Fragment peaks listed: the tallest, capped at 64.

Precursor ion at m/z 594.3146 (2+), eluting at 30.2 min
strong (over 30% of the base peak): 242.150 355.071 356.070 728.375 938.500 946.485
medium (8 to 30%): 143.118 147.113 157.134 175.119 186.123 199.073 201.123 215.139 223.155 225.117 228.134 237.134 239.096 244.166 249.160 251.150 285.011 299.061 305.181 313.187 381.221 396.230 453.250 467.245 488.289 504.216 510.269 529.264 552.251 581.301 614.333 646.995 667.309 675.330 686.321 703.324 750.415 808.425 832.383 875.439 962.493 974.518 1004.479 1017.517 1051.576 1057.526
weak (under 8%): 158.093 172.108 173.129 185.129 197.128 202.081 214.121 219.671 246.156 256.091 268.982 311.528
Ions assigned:
y1 147.113
b2 242.150
y2 244.166
b3 313.187
y3 381.221
y4 510.269
y9-NH3²⁺ 529.264
y5 581.301
y6 728.375
y7 875.439
y8 946.485
y9-NH3 1057.526
Top hit: LQAFFAEHPK, near certain, 99%
Elemental formula: C57H82N14O14
Monoisotopic mass: 1186.6135 Da
Matched intensity: 33%
Neutral mass: 1186.615 Da
Residues whose order the peaks leave open: L1-Q2

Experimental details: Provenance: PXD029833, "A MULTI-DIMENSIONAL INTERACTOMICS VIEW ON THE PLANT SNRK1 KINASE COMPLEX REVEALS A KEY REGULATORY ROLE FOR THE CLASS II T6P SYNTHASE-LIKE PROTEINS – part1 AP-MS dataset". Sampled organism(s): Arabidopsis thaliana. For digestion, trypsin was used.